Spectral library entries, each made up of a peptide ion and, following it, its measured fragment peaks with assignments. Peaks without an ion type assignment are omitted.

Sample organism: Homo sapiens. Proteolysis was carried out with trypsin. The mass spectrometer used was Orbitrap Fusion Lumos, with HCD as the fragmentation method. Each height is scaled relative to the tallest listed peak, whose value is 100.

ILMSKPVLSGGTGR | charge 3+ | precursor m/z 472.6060
843.468:100 "y9+", 199.180:30 "a2+", 534.263:26 "y6+", 595.322:21 "y12++", 216.134:18 "SK internal", 647.347:14 "y7+", 227.175:14 "b2+", 651.864:13 "y13++",
447.231:12 "y5+", 486.285:10 "y10++", 169.133:10 "PV-CO internal", 422.238:9 "y9++", 197.128:9 "PV internal", 201.123:9 "LS internal", 746.415:7 "y8+", 1058.594:5 "y11+",
529.802:4 "y11++", 175.119:4 "y1+", 390.210:4 "y4+", 769.463:4 "b7+", 347.175:3 "MSK internal", 198.124:3 "SK-H2O internal", 825.457:3 "y9-H2O+", 173.128:2 "LS-CO internal",
971.562:2 "y10+", 586.316:2 "y12-H2O++", 329.164:2 "MSK-H2O internal", 245.131:2 "LM internal", 642.859:2 "y13-H2O++", 477.281:1 "y10-H2O++", 158.092:1 "y1-NH3+", 310.213:1 "PVL internal",
215.114:1 "y2-NH3+"
Confidence in the match: 99%